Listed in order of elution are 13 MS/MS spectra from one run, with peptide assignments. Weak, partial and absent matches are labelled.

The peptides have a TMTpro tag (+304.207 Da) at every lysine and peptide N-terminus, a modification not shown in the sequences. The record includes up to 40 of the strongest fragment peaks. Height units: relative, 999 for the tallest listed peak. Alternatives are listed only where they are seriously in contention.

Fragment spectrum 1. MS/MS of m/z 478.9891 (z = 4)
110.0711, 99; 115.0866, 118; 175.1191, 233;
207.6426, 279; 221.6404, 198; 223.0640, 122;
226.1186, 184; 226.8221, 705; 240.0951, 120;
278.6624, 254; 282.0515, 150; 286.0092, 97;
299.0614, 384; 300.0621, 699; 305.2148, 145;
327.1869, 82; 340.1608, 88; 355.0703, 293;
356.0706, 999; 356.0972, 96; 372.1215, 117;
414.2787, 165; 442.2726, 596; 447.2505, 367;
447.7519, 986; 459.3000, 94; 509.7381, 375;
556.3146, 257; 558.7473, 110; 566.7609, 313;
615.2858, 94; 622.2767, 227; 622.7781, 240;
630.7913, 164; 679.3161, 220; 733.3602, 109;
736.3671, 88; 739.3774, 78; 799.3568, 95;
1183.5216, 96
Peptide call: HNPQNPSW(+15.99)ADRDR
Certainty: 0.70
Not ruled out: another sequence or form (0.30)
Peak assignments: 110.0711 -> immonium H; 175.1191 -> y1; 221.6404 -> b1++; 278.6624 -> b2++; 305.2148 -> tag ion; 327.1869 -> b3++; 340.1608 -> y8+++; 414.2787 -> a1; 442.2726 -> b1; 509.7381 -> y8++; 556.3146 -> b2; 566.7609 -> y9++; 615.2858 -> y5-NH3; 622.2767 -> y10-NH3++; 622.7781 -> y10-NH3++ 13C; 630.7913 -> y10++; 679.3161 -> y11++

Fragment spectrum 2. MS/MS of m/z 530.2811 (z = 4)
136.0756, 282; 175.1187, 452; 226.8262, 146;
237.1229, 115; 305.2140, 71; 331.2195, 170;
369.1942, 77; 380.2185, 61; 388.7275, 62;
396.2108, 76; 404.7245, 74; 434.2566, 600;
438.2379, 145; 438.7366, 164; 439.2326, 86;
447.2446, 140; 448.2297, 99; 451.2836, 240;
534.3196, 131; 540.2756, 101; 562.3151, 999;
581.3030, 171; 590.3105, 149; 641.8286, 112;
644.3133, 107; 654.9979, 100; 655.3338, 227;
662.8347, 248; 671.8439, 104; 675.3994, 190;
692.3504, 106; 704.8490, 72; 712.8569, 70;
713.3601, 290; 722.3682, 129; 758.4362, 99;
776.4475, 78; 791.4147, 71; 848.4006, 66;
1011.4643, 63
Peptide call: no reliable match

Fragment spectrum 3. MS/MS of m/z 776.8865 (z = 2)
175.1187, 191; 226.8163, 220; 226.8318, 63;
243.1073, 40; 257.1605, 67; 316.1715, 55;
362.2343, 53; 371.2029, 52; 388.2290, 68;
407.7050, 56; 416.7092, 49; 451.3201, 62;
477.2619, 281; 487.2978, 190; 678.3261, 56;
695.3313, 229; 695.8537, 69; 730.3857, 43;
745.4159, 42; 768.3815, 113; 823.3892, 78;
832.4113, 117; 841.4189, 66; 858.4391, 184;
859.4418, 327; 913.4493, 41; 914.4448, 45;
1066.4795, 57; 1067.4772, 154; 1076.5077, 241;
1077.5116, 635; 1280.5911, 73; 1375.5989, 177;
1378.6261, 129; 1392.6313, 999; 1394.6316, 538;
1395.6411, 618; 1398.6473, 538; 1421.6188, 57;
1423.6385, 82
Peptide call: GDW(+31.99)QNEVNVR
Certainty: 0.90
Order not shown by the fragments: N5-E6, N8-V9
Peak assignments: 175.1187 -> y1; 257.1605 -> y2-NH3; 362.2343 -> b1; 371.2029 -> y3-NH3; 388.2290 -> y3; 477.2619 -> b2; 487.2978 -> y4; 695.3313 -> b3; 730.3857 -> y6; 823.3892 -> b4; 841.4189 -> y7-NH3; 858.4391 -> y7; 1066.4795 -> b6; 1076.5077 -> y8

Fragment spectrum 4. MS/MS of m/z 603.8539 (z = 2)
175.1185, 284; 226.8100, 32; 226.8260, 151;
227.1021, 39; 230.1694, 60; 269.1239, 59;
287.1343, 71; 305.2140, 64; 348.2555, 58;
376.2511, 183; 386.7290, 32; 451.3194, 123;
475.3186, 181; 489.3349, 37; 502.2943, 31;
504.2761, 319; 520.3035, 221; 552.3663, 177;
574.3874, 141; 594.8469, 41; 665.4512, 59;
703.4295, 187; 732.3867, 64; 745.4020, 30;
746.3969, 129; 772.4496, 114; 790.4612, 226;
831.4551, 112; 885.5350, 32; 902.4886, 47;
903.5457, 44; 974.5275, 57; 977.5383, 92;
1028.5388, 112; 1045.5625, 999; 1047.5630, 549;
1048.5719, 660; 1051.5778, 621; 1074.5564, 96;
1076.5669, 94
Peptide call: AVVESIQ(+0.98)R
Certainty: 0.99
Order not shown by the fragments: none
Peak assignments: 175.1185 -> y1; 287.1343 -> y2-NH3; 305.2140 -> tag ion; 348.2555 -> a1; 376.2511 -> b1; 475.3186 -> b2; 504.2761 -> y4; 574.3874 -> b3; 594.8469 -> precursor-H2O++; 703.4295 -> b4; 732.3867 -> y6; 772.4496 -> b5-H2O; 790.4612 -> b5; 831.4551 -> y7; 885.5350 -> b6-H2O; 903.5457 -> b6

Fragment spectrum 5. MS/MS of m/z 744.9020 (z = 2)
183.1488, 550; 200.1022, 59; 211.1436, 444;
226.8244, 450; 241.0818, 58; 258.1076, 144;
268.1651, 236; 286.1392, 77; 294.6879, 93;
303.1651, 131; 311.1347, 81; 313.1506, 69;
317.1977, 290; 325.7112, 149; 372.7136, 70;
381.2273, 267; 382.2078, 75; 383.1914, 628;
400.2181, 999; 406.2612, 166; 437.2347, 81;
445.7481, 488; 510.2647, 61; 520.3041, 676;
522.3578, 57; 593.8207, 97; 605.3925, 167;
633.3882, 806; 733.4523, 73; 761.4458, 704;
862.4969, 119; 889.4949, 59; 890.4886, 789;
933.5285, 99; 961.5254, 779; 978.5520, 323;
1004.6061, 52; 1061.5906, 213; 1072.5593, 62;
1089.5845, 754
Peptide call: TNLQEAQPLGN
Certainty: 0.99
Order not shown by the fragments: L9-N11
Peak assignments: 183.1488 -> internal PL-CO; 200.1022 -> internal AQ; 211.1436 -> internal PL; 258.1076 -> internal QE; 268.1651 -> internal PLG; 286.1392 -> y3-NH3; 303.1651 -> y3; 382.2078 -> y4-H2O; 383.1914 -> y4-NH3; 400.2181 -> y4; 406.2612 -> b1; 520.3041 -> b2; 605.3925 -> a3; 633.3882 -> b3; 733.4523 -> a4; 761.4458 -> b4; 862.4969 -> a5; 890.4886 -> b5; 933.5285 -> a6; 961.5254 -> b6; 1061.5906 -> a7; 1072.5593 -> b7-NH3; 1089.5845 -> b7

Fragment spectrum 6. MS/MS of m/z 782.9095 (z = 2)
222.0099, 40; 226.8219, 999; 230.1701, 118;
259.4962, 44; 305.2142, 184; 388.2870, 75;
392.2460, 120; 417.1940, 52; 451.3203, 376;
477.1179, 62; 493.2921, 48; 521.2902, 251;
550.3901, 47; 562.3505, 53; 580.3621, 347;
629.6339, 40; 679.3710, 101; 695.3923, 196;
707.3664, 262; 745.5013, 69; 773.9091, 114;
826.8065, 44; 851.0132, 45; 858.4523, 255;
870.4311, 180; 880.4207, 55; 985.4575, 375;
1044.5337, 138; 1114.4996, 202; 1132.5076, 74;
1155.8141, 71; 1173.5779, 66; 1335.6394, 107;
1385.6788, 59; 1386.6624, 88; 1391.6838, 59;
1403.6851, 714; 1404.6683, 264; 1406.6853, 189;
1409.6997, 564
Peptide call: SEWYN(+0.98)EK
Certainty: 0.99
Order not shown by the fragments: none
Peak assignments: 305.2142 -> tag ion; 392.2460 -> b1; 451.3203 -> y1; 493.2921 -> a2; 521.2902 -> b2; 562.3505 -> y2-H2O; 580.3621 -> y2; 679.3710 -> a3; 695.3923 -> y3; 707.3664 -> b3; 773.9091 -> precursor-H2O++; 858.4523 -> y4; 870.4311 -> b4; 985.4575 -> b5; 1044.5337 -> y5; 1114.4996 -> b6; 1173.5779 -> y6

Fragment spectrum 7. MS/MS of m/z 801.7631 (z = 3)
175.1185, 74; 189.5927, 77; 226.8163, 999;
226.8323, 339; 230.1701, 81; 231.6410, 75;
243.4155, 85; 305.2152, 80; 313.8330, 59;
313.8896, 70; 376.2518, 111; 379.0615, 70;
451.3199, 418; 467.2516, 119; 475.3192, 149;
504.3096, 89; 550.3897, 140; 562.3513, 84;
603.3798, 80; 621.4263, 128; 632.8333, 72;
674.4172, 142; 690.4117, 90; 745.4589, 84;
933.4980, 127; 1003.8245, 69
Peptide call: AVSQQDLDTAATEM(+15.99)AVK with an M+1 precursor
Certainty: 0.99
Order not shown by the fragments: Q5-D6, L7-M14
Peak assignments: 305.2152 -> tag ion; 376.2518 -> b1; 451.3199 -> y1; 475.3192 -> b2; 550.3897 -> y2; 562.3513 -> b3; 621.4263 -> y3; 690.4117 -> b4; 933.4980 -> b6

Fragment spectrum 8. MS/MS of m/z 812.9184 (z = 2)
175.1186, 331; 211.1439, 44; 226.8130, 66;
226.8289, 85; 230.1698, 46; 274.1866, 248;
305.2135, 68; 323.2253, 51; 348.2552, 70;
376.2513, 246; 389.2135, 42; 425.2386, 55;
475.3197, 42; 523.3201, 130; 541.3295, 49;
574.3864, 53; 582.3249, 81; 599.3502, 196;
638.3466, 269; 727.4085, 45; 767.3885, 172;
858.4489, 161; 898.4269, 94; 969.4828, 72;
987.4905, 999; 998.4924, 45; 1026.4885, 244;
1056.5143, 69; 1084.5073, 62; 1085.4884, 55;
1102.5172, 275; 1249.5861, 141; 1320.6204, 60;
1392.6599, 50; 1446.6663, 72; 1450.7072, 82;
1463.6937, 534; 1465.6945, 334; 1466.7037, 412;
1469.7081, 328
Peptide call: AFN(+0.98)EMQPIVDR
Certainty: 0.99
Order not shown by the fragments: P7-I8, V9-D10
Peak assignments: 175.1186 -> y1; 211.1439 -> internal PI; 305.2135 -> tag ion; 348.2552 -> a1; 376.2513 -> b1; 389.2135 -> y3; 425.2386 -> internal PIVD; 523.3201 -> b2; 582.3249 -> y5-NH3; 599.3502 -> y5; 638.3466 -> b3; 727.4085 -> y6; 767.3885 -> b4; 858.4489 -> y7; 898.4269 -> b5; 969.4828 -> y8-H2O; 987.4905 -> y8; 998.4924 -> a6; 1026.4885 -> b6; 1084.5073 -> y9-H2O; 1085.4884 -> y9-NH3; 1102.5172 -> y9; 1249.5861 -> y10; 1450.7072 -> b10

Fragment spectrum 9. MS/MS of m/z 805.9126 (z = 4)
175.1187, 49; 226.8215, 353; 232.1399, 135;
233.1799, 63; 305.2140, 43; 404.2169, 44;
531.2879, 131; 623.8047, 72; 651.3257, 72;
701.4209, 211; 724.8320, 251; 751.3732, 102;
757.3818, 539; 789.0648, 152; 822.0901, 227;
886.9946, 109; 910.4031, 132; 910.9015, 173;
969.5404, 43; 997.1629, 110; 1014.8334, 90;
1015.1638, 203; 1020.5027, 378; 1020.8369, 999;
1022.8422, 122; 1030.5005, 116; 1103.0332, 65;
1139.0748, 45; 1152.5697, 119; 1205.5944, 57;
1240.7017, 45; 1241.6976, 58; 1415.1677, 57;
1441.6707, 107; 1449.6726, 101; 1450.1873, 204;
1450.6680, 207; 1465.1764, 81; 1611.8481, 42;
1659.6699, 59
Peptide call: GSSDRYFQ(+0.98)SDNAADKLVPEGIEGR
Certainty: 0.85
Not ruled out: another sequence or form (0.15)
Order not shown by the fragments: G1-D4, Y6-Q8, S9-D10, N11-D14, P18-E19, G20-E22
Peak assignments: 175.1187 -> y1; 232.1399 -> y2; 305.2140 -> tag ion; 404.2169 -> b5++; 531.2879 -> y5; 623.8047 -> b8++; 651.3257 -> b4; 701.4209 -> y10++; 724.8320 -> b10++; 751.3732 -> b15+++; 757.3818 -> y7; 789.0648 -> b16+++; 822.0901 -> b17+++; 886.9946 -> y14++; 910.4031 -> b14++; 910.9015 -> b14++ 13C; 969.5404 -> y9; 997.1629 -> b22+++

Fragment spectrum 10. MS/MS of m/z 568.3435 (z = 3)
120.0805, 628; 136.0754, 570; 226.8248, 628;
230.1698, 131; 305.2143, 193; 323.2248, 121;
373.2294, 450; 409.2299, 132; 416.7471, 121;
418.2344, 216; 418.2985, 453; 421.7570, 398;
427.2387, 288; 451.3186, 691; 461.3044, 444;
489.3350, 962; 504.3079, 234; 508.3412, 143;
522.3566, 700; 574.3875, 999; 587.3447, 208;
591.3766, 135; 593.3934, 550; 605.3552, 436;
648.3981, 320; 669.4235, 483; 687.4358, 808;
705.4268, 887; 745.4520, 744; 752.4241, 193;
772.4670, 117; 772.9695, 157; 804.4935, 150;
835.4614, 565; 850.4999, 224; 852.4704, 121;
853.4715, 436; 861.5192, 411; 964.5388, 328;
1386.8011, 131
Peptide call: GVLMVGPPGT(-18.01)GK
Certainty: 0.90
Order not shown by the fragments: G1-V2
Peak assignments: 305.2143 -> tag ion; 373.2294 -> y5++; 421.7570 -> y6++; 451.3186 -> y1; 461.3044 -> b2; 508.3412 -> y2; 574.3875 -> b3; 591.3766 -> y3; 648.3981 -> y4; 705.4268 -> b4; 745.4520 -> y5; 804.4935 -> b5; 861.5192 -> b6

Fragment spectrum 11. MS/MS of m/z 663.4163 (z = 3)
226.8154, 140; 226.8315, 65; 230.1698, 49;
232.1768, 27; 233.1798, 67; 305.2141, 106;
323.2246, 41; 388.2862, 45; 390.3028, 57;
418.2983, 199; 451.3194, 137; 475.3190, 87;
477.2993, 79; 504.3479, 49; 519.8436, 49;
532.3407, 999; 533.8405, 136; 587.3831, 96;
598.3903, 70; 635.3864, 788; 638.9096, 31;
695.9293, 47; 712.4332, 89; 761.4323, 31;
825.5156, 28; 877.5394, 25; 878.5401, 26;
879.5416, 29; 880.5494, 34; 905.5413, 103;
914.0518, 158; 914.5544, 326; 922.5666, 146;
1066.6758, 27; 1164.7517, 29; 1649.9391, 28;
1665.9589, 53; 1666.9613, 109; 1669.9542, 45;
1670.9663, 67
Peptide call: SEKLPLNFK
Certainty: 0.99
Order not shown by the fragments: S1-K3
Peak assignments: 305.2141 -> tag ion; 451.3194 -> y1; 477.2993 -> b3++; 533.8405 -> b4++; 598.3903 -> y2; 638.9096 -> b6++; 695.9293 -> b7++; 712.4332 -> y3; 825.5156 -> y4; 905.5413 -> y5-NH3; 922.5666 -> y5; 1066.6758 -> b4

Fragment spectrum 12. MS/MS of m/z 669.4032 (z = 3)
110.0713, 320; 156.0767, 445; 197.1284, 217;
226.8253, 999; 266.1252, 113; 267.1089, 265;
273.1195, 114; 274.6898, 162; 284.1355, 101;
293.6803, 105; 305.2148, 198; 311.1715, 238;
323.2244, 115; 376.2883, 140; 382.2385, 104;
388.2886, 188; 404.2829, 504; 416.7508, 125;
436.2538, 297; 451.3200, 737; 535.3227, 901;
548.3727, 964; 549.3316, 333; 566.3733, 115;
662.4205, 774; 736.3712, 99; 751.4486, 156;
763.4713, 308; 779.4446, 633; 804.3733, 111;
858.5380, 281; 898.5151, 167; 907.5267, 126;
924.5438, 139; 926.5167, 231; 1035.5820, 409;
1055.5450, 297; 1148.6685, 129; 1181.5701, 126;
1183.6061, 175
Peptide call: MIITSGQIPVNPK
Certainty: 0.99
Order not shown by the fragments: S5-G6, P9-N11
Peak assignments: 273.1195 -> internal SGQ; 274.6898 -> y2++; 305.2148 -> tag ion; 311.1715 -> internal PVN; 436.2538 -> b1; 451.3200 -> y1; 548.3727 -> y2; 662.4205 -> b3; 763.4713 -> b4; 858.5380 -> y5; 907.5267 -> b6; 1035.5820 -> b7; 1148.6685 -> b8

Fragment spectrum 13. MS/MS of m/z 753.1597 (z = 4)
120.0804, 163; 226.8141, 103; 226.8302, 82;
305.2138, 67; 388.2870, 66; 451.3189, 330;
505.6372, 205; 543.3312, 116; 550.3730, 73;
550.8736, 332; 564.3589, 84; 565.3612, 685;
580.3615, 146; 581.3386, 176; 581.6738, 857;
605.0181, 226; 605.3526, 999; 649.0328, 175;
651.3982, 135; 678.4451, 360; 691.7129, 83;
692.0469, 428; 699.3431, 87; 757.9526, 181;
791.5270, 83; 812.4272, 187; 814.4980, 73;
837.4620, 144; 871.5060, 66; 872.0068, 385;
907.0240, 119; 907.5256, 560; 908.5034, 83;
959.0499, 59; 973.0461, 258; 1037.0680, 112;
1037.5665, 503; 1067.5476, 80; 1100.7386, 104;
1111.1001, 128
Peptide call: M(+15.99)GW(+3.99)LPSAPQLGTNPLTIAGEAEK
Certainty: 0.40
Not ruled out: another sequence or form (0.60)
Peak assignments: 305.2138 -> tag ion; 451.3189 -> y1; 580.3615 -> y2; 651.3982 -> y3; 699.3431 -> b3; 812.4272 -> b4; 837.4620 -> y5; 908.5034 -> y6; 1067.5476 -> b7

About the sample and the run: Proteins were proteolysed with trypsin. The peptides were measured on Orbitrap Fusion Lumos.